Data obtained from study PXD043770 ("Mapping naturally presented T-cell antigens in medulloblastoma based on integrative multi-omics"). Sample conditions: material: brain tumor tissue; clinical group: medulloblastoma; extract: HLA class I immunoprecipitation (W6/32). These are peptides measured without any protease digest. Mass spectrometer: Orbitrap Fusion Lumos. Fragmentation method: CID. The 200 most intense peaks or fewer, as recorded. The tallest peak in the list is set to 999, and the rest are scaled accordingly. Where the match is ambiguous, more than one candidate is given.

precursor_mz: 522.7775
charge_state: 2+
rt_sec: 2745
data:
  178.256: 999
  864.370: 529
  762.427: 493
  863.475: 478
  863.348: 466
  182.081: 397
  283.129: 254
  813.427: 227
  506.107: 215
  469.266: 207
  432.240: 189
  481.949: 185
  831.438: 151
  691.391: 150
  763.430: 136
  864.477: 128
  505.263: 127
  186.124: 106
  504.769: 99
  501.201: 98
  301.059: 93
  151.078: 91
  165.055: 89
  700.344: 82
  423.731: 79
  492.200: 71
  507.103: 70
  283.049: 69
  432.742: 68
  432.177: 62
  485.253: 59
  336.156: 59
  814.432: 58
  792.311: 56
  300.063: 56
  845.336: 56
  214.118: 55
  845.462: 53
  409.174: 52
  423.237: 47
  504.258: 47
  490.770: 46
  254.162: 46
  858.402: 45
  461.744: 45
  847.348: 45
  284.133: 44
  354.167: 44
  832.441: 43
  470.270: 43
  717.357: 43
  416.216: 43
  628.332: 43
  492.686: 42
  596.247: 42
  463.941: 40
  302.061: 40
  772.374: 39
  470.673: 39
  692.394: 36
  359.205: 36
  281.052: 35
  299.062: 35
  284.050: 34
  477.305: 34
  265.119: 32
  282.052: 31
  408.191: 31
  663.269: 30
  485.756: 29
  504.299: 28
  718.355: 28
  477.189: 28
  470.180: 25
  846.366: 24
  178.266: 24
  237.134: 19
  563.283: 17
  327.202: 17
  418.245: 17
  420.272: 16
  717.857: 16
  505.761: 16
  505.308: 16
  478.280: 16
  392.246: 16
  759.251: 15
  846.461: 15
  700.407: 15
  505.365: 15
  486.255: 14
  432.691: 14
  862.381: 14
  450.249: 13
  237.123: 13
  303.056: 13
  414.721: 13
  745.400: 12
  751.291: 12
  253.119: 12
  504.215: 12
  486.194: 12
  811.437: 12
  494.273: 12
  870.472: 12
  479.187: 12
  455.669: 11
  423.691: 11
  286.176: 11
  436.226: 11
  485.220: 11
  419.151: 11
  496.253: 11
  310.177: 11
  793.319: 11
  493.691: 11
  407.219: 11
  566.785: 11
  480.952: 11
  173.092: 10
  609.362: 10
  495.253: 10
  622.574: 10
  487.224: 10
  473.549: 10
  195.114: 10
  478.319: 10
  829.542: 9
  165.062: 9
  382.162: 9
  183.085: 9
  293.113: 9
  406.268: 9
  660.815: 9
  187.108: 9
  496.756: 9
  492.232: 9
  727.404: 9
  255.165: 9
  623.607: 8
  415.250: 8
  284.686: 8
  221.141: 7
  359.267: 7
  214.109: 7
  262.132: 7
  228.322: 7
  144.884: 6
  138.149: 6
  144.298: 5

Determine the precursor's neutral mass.
Take the m/z, subtract 1.00728, multiply what remains by 2, and you get 1043.540 Da.

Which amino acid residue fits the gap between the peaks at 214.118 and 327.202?
They sit 113.084 apart, and that matches leucine or isoleucine (L/I) (residue mass 113.084).

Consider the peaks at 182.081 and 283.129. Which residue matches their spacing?
The gap equals 101.048 and corresponds to threonine (T), which has a residue mass of 101.048.

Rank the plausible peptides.
- NVIHNLATY | 99%

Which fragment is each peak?
182.081 = y1, 283.129 = y2, 354.167 = y3, 831.438 = y7, 214.118 = b2, 327.202 = b3, 691.391 = b6, 762.427 = b7, 863.475 = b8, 432.240 = b8++, 265.119 = y2-H2O, 336.156 = y3-H2O, 563.283 = y5-H2O, 700.344 = y6-H2O, 813.427 = y7-H2O, 407.219 = y7-H2O++, 310.177 = b3-NH3, 745.400 = b7-NH3, 845.462 = b8-H2O, 423.237 = b8-H2O++, 423.731 = b8-NH3++, 186.124 = a2, 478.280 = int. IHNL, 183.085 = y1 isotope, 284.133 = y2 isotope, 432.742 = b8++ isotope, 692.394 = b6 isotope, 763.430 = b7 isotope, 814.432 = y7-H2O isotope, 832.441 = y7 isotope, 846.461 = b8-H2O isotope, 864.477 = b8 isotope
Looks chimeric with: TAIDDM[Oxidation]EAY [z=2] - 173.092 = b2, 253.119 = y2, 286.176 = b3, 382.162 = y3, 663.269 = b6, 759.251 = y6, 792.311 = b7, 863.348 = b8